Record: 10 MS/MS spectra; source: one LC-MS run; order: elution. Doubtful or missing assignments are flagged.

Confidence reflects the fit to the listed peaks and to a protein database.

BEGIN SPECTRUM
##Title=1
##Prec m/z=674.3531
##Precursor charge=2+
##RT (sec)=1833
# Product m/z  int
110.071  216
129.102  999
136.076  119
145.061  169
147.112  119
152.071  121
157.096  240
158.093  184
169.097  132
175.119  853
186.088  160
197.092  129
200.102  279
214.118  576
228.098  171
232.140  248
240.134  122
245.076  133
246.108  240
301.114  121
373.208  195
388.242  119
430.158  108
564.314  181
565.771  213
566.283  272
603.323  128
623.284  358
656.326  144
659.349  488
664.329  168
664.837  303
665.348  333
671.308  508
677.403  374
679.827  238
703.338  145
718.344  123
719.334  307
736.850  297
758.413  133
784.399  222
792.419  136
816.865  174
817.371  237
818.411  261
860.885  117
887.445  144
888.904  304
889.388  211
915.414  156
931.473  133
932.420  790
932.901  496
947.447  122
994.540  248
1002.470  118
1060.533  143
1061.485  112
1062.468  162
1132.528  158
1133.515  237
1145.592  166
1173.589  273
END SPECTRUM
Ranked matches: {"AGAAERDLP(ox)LYR": "very low"}
Interpreted peaks: 175.119: y1+ | 564.314: y4+ | 677.403: y5+ | 792.419: y6+ | 200.102: b3+ | 671.308: b7+ | 784.399: b8+ | 1173.589: b11+ | 158.093: y1-NH3+ | 1060.533: y8-NH3+ | 566.283: y9-NH3++ | 1145.592: a11+ | 665.348: prec-H2O++ | 136.076: Imm-Y

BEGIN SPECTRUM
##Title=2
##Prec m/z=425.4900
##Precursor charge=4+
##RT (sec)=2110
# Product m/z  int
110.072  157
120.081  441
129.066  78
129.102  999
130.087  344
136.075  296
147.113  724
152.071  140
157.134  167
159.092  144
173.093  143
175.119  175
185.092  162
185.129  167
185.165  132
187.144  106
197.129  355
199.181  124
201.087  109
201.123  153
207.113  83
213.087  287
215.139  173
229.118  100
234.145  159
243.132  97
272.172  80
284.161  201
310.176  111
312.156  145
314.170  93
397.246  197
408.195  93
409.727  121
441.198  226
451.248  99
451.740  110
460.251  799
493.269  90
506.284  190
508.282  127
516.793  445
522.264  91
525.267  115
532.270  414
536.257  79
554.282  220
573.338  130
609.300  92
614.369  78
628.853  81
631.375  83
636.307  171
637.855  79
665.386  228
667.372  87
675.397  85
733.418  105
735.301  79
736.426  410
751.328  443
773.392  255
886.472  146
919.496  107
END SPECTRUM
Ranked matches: {"IDT(-h2o)IEIITDRQSGKK": "low", "IDTIE(-h2o)IITDRQSGKK": "very low"}
Localization is not certain.
Interpreted peaks, taking the likeliest candidate: 147.113: y1+ | 409.727: y7++ | 919.496: y8+ | 460.251: y8++ | 516.793: y9++ | 573.338: y10++ | 637.855: y11++ | 229.118: b2+ | 312.156: b3+ | 554.282: b5+ | 667.372: b6+ | 129.102: y1-H2O+ | 130.087: y1-NH3+ | 451.248: y8-H2O++ | 451.740: y8-NH3++ | 508.282: y9-NH3++ | 628.853: y11-H2O++ | 201.123: a2+ | 284.161: a3+ | 441.198: internal DT(-h2o)IE

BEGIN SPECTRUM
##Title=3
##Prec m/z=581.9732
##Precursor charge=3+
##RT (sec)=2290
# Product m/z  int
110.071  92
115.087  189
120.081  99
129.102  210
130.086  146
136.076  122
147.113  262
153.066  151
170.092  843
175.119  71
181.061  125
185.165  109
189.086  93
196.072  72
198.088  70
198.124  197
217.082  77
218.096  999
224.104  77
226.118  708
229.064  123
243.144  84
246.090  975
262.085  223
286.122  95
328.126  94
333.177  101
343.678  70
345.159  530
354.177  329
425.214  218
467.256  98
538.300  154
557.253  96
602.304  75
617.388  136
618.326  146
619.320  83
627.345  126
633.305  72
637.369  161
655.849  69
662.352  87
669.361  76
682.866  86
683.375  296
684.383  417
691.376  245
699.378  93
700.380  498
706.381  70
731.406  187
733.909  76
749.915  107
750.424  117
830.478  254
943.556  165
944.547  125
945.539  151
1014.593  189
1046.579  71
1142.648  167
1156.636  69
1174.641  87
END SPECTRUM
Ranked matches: none found

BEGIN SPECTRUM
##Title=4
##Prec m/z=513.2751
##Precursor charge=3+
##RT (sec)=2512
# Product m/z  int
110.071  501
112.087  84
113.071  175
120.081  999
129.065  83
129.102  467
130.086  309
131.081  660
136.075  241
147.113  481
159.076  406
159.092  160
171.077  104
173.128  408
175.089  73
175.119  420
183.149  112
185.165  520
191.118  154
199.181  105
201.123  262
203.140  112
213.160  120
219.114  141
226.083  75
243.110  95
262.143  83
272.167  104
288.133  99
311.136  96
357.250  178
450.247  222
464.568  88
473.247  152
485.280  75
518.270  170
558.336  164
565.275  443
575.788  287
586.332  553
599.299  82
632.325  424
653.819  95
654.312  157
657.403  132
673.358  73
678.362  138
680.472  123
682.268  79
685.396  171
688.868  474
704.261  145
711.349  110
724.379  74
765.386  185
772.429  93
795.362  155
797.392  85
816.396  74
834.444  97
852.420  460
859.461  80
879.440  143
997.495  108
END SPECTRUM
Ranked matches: {"QRTSIVSSLDFQR isolated at M+1": "very high"}
Mods: none | Theoretical neutral mass: 1535.8056 Da | Protein's organism: Mus musculus
Interpreted peaks: 175.119: y1+ | 450.247: y3+ | 565.275: y4+ | 678.362: y5+ | 765.386: y6+ | 852.420: y7+ | 473.247: b4+ | 586.332: b5+ | 685.396: b6+ | 772.429: b7+ | 859.461: b8+ | 558.336: a5+ | 657.403: a6+ | 112.087: Imm-R-NH3 | 120.081: Imm-F

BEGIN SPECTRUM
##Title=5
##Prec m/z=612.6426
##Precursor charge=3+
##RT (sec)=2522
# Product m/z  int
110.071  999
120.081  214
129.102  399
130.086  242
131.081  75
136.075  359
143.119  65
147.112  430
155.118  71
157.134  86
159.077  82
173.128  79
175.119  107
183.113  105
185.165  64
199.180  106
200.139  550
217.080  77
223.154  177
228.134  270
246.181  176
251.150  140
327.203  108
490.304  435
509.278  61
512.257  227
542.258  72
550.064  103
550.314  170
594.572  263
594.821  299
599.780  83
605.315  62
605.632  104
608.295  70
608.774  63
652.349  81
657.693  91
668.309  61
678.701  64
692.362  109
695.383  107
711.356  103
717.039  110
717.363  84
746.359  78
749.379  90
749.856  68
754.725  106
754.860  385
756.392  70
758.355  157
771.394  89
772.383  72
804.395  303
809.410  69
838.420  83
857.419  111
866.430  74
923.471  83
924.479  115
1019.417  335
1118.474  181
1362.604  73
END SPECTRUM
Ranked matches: {"NLVPRDNNGYSDPFVK isolated at M+1": "very high"}
Mods: none | Theoretical neutral mass: 1833.9010 Da
Interpreted peaks: 147.112: y1+ | 246.181: y2+ | 490.304: y4+ | 692.362: y6+ | 754.860: y13++ | 804.395: y14++ | 228.134: b2+ | 327.203: b3+ | 695.383: b6+ | 923.471: b8+ | 129.102: y1-H2O+ | 130.086: y1-NH3+ | 200.139: a2+ | 120.081: Imm-F | 136.075: Imm-Y | 924.479: b8+ 13C

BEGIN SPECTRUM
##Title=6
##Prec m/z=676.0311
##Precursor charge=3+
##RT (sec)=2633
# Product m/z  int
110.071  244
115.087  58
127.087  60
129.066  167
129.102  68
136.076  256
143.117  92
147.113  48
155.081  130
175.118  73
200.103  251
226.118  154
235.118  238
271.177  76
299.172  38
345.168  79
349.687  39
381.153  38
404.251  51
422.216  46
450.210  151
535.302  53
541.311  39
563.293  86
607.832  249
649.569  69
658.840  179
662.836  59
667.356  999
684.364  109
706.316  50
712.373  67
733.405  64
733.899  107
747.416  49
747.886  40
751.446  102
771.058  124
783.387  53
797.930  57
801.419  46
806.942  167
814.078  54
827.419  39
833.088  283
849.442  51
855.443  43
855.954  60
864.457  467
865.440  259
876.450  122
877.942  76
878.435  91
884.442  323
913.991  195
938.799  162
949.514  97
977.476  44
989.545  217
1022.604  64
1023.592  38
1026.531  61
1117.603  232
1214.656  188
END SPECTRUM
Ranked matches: {"GAAVDFTARN(deam)GITPLHVASK": "high"}
Mods: deamidation on N10 | Theoretical neutral mass: 2025.0643 Da
Interpreted peaks: 147.113: y1+ | 404.251: y4+ | 541.311: y5+ | 751.446: y7+ | 1022.604: y10+ | 733.405: y14++ | 806.942: y15++ | 864.457: y16++ | 913.991: y17++ | 949.514: y18++ | 129.066: b2+ | 200.103: b3+ | 299.172: b4+ | 129.102: y1-H2O+ | 271.177: a4+ | 110.071: Imm-H

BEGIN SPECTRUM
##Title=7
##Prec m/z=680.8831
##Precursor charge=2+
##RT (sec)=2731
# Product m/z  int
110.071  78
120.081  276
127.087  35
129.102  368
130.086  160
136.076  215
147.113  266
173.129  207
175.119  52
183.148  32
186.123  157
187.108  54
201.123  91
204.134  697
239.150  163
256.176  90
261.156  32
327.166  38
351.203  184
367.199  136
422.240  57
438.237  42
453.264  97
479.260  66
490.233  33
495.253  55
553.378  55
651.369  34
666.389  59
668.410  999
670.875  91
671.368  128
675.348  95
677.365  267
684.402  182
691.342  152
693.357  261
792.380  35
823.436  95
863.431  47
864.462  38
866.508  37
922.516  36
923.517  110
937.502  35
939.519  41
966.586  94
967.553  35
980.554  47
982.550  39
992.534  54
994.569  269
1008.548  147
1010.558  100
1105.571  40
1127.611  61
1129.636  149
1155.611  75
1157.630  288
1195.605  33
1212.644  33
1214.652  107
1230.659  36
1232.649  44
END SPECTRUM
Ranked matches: {"VRLLADP(ox)TGAFGK": "low"}
Interpreted peaks: 147.113: y1+ | 204.134: y2+ | 351.203: y3+ | 422.240: y4+ | 479.260: y5+ | 693.357: y7+ | 256.176: b2+ | 553.378: b5+ | 668.410: b6+ | 939.519: b9+ | 1010.558: b10+ | 1157.630: b11+ | 1214.652: b12+ | 129.102: y1-H2O+ | 130.086: y1-NH3+ | 186.123: y2-H2O+ | 187.108: y2-NH3+ | 675.348: y7-H2O+ | 239.150: b2-NH3+ | 1129.636: a11+ | 490.233: internal P(ox)TGAF | 120.081: Imm-F

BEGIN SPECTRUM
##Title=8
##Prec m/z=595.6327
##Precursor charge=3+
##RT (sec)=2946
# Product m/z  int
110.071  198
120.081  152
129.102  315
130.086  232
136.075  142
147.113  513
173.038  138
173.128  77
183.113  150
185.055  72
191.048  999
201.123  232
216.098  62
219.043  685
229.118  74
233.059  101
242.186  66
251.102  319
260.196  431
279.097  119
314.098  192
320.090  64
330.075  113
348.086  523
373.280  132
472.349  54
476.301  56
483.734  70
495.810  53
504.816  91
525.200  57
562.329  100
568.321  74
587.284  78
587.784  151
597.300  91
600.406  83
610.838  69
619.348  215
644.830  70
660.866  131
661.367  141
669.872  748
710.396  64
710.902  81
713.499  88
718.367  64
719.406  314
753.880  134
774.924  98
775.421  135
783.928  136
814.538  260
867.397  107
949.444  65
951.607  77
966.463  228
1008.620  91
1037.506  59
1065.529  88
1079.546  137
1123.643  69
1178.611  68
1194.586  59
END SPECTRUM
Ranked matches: {"DCEVTNDGHTIQVILK": "very high"}
Mods: none | Theoretical neutral mass: 1783.8774 Da
Interpreted peaks: 147.113: y1+ | 260.196: y2+ | 373.280: y3+ | 472.349: y4+ | 600.406: y5+ | 814.538: y7+ | 476.301: y8++ | 1008.620: y9+ | 504.816: y9++ | 1123.643: y10+ | 562.329: y10++ | 619.348: y11++ | 669.872: y12++ | 719.406: y13++ | 783.928: y14++ | 219.043: b2+ | 348.086: b3+ | 129.102: y1-H2O+ | 130.086: y1-NH3+ | 242.186: y2-H2O+ | 495.810: y9-H2O++ | 610.838: y11-NH3++ | 660.866: y12-H2O++ | 710.396: y13-H2O++ | 774.924: y14-H2O++ | 775.421: y14-NH3++ | 330.075: b3-H2O+ | 191.048: a2+ | 320.090: a3+ | 173.128: internal VT-CO | 183.113: internal VT-H2O | 201.123: internal VT | 216.098: internal TN | 229.118: internal EV | 233.059: internal CE | 110.071: Imm-H | 661.367: y12-H2O++ 13C | 710.902: y13-H2O++ 13C

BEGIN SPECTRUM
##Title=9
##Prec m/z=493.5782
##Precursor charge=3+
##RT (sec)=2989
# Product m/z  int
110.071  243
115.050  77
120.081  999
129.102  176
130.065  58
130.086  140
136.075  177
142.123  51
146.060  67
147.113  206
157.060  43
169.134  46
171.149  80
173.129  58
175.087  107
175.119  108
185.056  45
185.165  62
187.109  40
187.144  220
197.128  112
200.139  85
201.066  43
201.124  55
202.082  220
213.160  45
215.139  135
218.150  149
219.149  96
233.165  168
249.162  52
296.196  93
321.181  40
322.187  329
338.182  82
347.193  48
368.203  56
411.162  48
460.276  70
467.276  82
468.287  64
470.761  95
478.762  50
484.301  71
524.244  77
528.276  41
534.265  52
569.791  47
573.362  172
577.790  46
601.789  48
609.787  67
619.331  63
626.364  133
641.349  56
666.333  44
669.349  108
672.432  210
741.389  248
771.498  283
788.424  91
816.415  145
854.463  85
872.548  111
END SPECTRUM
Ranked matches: {"FLM(ox)DLRH(ox)PDFR": "low"}
Interpreted peaks: 175.119: y1+ | 322.187: y2+ | 534.265: y4+ | 478.762: y7++ | 609.787: y9++ | 666.333: y10++ | 577.790: y9-CH4SO++ | 233.165: a2+ | 110.071: Imm-H | 120.081: Imm-F

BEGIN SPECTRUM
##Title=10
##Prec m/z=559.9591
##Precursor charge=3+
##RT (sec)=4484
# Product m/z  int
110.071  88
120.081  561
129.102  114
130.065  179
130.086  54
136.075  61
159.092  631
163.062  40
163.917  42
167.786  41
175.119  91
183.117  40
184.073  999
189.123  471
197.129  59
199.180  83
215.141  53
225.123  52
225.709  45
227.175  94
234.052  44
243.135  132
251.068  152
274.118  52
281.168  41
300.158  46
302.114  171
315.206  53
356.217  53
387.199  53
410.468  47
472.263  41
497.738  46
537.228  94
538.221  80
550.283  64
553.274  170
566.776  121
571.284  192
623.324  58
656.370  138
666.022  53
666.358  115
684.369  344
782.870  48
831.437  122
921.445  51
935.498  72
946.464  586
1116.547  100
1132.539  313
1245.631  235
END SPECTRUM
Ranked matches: {"ERTPSLFDWLLELG isolated at M+2": "high"}
Mods: none | Theoretical neutral mass: 1674.8617 Da | Protein's organism: Mus musculus
Interpreted peaks: 189.123: y2+ | 387.199: b3+ | 571.284: b5+ | 684.369: b6+ | 831.437: b7+ | 946.464: b8+ | 1132.539: b9+ | 566.776: b9++ | 1245.631: b10+ | 623.324: b10++ | 300.158: y3-H2O+ | 553.274: b5-H2O+ | 666.358: b6-H2O+ | 656.370: a6+ | 199.180: internal LL-CO | 215.141: internal LE-CO | 225.123: internal LE-H2O | 227.175: internal LL | 243.135: internal LE | 274.118: internal DW-CO | 302.114: internal DW | 356.217: internal LLE | 120.081: Imm-F | 159.092: Imm-W

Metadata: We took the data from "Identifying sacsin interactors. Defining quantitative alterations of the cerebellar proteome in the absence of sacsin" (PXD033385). Organisms in this study: Homo sapiens and Mus musculus. Experimental condition: strain: C57BL/6; material: cerebellum; genotype: wild type; extract: whole tissue lysate (8 M urea); method: Orbitrap Exploris 480. Protease for the digest: trypsin. Fragmentation by HCD.